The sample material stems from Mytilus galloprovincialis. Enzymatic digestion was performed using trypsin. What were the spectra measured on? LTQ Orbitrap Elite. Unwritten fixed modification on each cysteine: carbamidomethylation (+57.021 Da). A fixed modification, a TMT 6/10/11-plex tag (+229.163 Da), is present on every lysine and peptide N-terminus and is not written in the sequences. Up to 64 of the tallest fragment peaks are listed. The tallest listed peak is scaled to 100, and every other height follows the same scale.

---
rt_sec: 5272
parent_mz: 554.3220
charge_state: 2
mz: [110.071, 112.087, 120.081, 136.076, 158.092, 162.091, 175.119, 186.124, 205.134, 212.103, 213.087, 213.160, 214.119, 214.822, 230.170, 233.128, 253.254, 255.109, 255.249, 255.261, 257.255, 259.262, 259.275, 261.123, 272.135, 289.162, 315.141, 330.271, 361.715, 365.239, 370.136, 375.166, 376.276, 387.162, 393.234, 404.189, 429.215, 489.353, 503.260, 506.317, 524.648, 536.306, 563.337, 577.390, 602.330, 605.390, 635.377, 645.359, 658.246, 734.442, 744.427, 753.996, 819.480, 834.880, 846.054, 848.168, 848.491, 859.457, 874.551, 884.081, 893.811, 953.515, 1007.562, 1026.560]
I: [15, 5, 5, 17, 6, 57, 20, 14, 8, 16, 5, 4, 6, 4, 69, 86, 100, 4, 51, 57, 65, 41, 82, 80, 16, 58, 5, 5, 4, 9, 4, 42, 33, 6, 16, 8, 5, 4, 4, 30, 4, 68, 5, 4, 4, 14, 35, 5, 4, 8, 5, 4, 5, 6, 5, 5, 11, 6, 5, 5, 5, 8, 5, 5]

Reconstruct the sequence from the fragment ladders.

With m/z 554.3220 and charge 2+, the precursor has a neutral mass of 1106.629 Da.

The y ions, taken from the C-terminus, build up from water plus a proton (19.018):
y1 175.119: +156.101 = R
y2 289.162: +114.043 = N
y3 404.189: +115.027 = tentatively D
y4 503.260: +99.071 = V
y5 602.330: +99.070 = V
The whole peptide (MH+) lies 505.31 above the last y ion, matching a gap (could be L/I + Y, after taking off the terminal +229.16, in either order)

Take a proton (1.007) as the start and read the b series from the N-terminus:
b1 393.234: +392.227 = Y with the terminal +229.16
b2 506.317: +113.083 = L/I
b3 605.390: +99.073 = V
b5 819.480: +214.090 = a gap (could be D + V, in either order)
Mass difference, last b ion to MH+ minus H2O: 270.15 = a gap (could be N + R, in either order)

Partial sequence: YLVV[gap 115.027]NR. L stands for leucine or isoleucine, which have the same mass.

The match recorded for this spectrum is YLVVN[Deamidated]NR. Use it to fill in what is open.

The gap of 115.027 is N[Deamidated], calculated 115.027.
Whole peptide: calculated 1106.629 Da, measured 1106.629.

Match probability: 0.99
Peaks accounted for: 112.087 (imm. R-17); 136.076 (imm. Y); 158.092 (y1-17); 175.119 (y1); 230.170 (cleaved tag); 272.135 (y2-17); 289.162 (y2); 365.239 (a1); 387.162 (y3-17); 393.234 (b1); 404.189 (y3); 503.260 (y4); 506.317 (b2); 577.390 (a3); 602.330 (y5); 605.390 (b3); 819.480 (b5)